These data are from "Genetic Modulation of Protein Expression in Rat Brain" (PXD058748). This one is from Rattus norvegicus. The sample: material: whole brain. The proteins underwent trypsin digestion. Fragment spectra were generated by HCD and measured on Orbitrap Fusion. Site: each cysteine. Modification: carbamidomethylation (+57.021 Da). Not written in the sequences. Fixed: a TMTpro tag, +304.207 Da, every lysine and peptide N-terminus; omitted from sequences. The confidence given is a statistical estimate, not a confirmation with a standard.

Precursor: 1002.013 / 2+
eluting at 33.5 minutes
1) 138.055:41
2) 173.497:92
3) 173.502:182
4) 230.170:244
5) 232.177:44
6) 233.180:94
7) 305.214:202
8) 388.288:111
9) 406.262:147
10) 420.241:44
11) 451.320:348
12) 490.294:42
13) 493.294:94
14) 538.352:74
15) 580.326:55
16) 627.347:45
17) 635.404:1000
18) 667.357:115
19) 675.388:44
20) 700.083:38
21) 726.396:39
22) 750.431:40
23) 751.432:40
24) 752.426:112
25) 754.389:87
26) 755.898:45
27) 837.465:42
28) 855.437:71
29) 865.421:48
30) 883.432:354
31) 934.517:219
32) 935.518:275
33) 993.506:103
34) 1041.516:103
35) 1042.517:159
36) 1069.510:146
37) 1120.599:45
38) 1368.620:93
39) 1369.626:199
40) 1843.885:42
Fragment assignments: y_1 = 451.320, y_2 = 538.352, y_3 = 635.404, y_4 = 750.431, y_5 = 837.465, y_6 = 934.517, y_7 = 1120.599, b_1 = 406.262, b_2 = 493.294, b_3 = 580.326, b_4 = 667.357, b_5 = 754.389, b_6 = 883.432, b_7 = 1069.510, b_10 = 1368.620, b_6-H2O = 865.421, a_5 = 726.396, a_6 = 855.437, a_7 = 1041.516, precursor-NH3 2+ = 993.506, tag ion = 305.214
Likeliest peptide: TSSSSEWPSDPSK [99%]
Elemental formula: C74[13C]14H137N17[15N]4O31
Theoretical neutral mass: 2002.0140 Da
Backbone bonds with an ion: 12 of 12
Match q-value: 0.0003
Species: Rattus norvegicus
Measured neutral mass: 2002.011 Da
Order not fixed by the main ion series: none